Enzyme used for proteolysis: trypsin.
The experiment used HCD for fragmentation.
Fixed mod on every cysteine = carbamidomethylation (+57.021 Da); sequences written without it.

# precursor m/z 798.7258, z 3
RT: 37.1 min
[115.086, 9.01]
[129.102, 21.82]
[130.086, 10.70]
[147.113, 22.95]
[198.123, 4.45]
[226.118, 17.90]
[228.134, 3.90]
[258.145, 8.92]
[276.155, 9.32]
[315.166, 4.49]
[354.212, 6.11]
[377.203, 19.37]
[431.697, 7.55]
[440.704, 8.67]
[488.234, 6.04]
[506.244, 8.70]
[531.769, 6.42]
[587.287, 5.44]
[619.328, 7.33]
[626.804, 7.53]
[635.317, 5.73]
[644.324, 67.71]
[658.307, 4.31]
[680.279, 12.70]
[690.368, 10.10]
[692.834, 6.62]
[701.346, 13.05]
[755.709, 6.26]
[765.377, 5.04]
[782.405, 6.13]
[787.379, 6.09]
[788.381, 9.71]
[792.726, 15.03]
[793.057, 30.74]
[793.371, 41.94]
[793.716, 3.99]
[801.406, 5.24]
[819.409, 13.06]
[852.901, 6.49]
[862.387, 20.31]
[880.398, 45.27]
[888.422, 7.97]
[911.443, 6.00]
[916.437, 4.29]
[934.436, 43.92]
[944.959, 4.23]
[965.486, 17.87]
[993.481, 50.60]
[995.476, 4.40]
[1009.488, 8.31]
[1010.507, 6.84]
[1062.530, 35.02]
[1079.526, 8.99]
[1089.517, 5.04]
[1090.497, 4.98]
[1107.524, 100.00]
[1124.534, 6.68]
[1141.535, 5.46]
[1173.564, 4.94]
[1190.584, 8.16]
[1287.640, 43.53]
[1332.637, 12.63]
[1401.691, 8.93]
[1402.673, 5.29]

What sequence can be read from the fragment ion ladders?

With m/z 798.7258 and charge 3+, the precursor has a neutral mass of 2393.156 Da.

Series: y; read from: C-terminus; start: water plus a proton (19.018):
y1 147.113: +128.095 = K
y2 276.155: +129.042 = E
y3 377.203: +101.048 = T
y4 506.244: +129.041 = E
y5 619.328: +113.084 = L/I
y6 690.368: +71.040 = A
y7 819.409: +129.041 = E
y8 934.436: +115.027 = D
y9 1062.530: +128.094 = K
y10 1190.584: +128.054 = Q
y11 1287.640: +97.056 = P
y12 1401.691: +114.051 = N
From the final y ion to the whole peptide (MH+): 992.47 = a gap, left open

The b ladder begins at 1.007 (a proton) and is read from the N-terminus:
b? 680.279: +679.272 = a gap, left open
b? 793.371: +113.092 = L/I
b? 880.398: +87.027 = S
b? 993.481: +113.083 = L/I
b? 1107.524: +114.043 = N
b? 1332.637: +225.113 = a gap that could be P + Q

Sequence with mass gaps: [679.272]LSLNPQKDEALETEK. Each L may be isoleucine.

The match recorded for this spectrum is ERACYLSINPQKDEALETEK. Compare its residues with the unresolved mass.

679.272: ERAC[+57.0215]Y, 679.275 by calculation
Total: 2393.153 Da calculated, 2393.156 Da from the precursor.

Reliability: confident, 99%
Ions assigned:
* 147.113 = y1
* 276.155 = y2
* 377.203 = y3
* 506.244 = y4
* 619.328 = y5
* 690.368 = y6
* 819.409 = y7
* 934.436 = y8
* 1062.530 = y9
* 531.769 = y9++
* 1190.584 = y10
* 1287.640 = y11
* 644.324 = y11++
* 1401.691 = y12
* 701.346 = y12++
* 801.406 = y14++
* 755.709 = y19+++
* 680.279 = b5
* 793.371 = b6
* 880.398 = b7
* 440.704 = b7++
* 993.481 = b8
* 1107.524 = b9
* 1332.637 = b11
* 788.381 = b13++
* 852.901 = b14++
* 888.422 = b15++
* 944.959 = b16++
* 1009.488 = b17++
* 1124.534 = b19++
* 129.102 = y1-H2O
* 130.086 = y1-NH3
* 258.145 = y2-H2O
* 488.234 = y4-H2O
* 1173.564 = y10-NH3
* 587.287 = y10-NH3++
* 635.317 = y11-H2O++
* 692.834 = y12-NH3++
* 862.387 = b7-H2O
* 431.697 = b7-H2O++
* 1089.517 = b9-H2O
* 1090.497 = b9-NH3
* 658.307 = b11-NH3++
* 965.486 = a8
* 1079.526 = a9
* 792.726 = precursor-H2O+++
* 793.057 = precursor-NH3+++
* 198.123 = internal-PQ-CO
* 226.118 = internal-PQ
* 228.134 = internal-IN
* 315.166 = internal-SIN
* 354.212 = internal-PQK